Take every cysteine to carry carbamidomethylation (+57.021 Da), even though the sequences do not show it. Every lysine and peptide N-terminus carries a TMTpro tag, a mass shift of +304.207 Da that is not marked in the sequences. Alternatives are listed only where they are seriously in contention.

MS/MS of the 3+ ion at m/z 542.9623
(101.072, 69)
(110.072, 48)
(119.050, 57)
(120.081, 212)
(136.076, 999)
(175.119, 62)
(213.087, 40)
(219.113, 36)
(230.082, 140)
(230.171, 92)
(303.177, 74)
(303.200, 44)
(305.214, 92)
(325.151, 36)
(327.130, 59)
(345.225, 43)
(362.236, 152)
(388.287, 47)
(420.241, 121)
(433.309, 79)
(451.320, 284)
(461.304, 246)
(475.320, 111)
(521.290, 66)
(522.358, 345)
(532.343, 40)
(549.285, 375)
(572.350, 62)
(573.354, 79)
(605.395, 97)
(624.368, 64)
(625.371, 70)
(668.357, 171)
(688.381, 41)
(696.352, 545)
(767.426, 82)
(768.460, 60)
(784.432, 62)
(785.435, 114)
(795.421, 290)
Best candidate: DEFVYM[Oxidation]AK
Conf.: 99%
Mods: oxidation on M6; Calculated mass: 1625.8620 Da; Mass error: +1.9 ppm; Bonds covered: 6 of 7; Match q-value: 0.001; Observed mass: 1625.865 Da; Order not shown by the fragments: Y5-M6
Peak assignments: [(120.081, "immonium F"), (136.076, "immonium Y"), (305.214, "cleaved tag"), (420.241, "b1"), (433.309, "y1-H2O"), (451.320, "y1"), (521.290, "a2"), (522.358, "y2"), (549.285, "b2"), (605.395, "y3-CH4SO"), (668.357, "a3"), (696.352, "b3"), (767.426, "a4"), (768.460, "y4-CH4SO"), (795.421, "b4")]
Probably co-isolated: GVYSQPDNILGR (3+), giving y1 175.119, y3 345.225, b2 461.304, y5 572.350, b3 624.368, y7 784.432

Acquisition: The sample is from Arabidopsis thaliana. Recorded for this sample: material: seedlings; medium: MS solid medium. The digestion used trypsin. Instrument used: Q Exactive HF. Fragmentation used: HCD.